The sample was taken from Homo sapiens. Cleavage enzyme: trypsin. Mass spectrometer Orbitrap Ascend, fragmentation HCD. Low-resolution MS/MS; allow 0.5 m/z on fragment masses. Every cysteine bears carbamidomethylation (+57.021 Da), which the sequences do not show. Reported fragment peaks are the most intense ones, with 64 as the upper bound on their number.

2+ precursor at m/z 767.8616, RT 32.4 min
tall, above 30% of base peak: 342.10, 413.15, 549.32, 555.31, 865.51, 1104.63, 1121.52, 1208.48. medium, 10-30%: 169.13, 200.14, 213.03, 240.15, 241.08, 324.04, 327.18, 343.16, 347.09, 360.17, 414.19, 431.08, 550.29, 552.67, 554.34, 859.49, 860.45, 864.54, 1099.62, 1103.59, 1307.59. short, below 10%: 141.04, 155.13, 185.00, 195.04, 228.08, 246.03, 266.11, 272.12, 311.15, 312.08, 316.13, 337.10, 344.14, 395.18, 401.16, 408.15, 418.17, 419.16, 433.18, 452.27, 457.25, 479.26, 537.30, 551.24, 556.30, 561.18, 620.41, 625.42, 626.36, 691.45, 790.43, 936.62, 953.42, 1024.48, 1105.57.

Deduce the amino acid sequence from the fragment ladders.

Neutral mass 1533.709 Da (precursor m/z 767.8616, 2+).

Start at 19.018 (water plus a proton) and follow the y series from the C-terminus:
y? 185.00: +165.98 = a gap, not read here
y? 272.12: +87.12 = S
y? 401.16: +129.04 = E
y? 790.43: +389.27 = a gap, not read here
y? 953.42: +162.99 = Y
y? 1024.48: +71.06 = A
y? 1121.52: +97.04 = P
y? 1208.48: +86.96 = S
y? 1307.59: +99.11 = V
From the last y ion to the whole peptide (MH+): 227.13 = a gap (could be A + R, or K/Q + V, or L/I + N, in either order)

b ladder, read from the N-terminal end, beginning with a proton (1.007):
b2 228.08: +227.07 = a gap (could be A + R, or K/Q + V, or L/I + N, in either order)
b3 327.18: +99.10 = V

Together the steps give <227.07>VSPAY<389.27>ES<165.98>, with each open stretch written as its mass.

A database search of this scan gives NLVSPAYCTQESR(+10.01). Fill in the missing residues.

NL weighs 227.127, for the gap of 227.07.
C(+57.02)TQ weighs 389.137, for the gap of 389.27.
R(+10.01) weighs 166.109, for the gap of 165.98.
The peptide's calculated mass is 1533.712 Da.

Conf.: 0.99
Peak identities:
185.00: y1
200.14: a2
228.08: b2
272.12: y2
327.18: b3
401.16: y3
554.34: a6
561.18: y9^2
790.43: y6
953.42: y7
1024.48: y8
1121.52: y9
1208.48: y10
1307.59: y11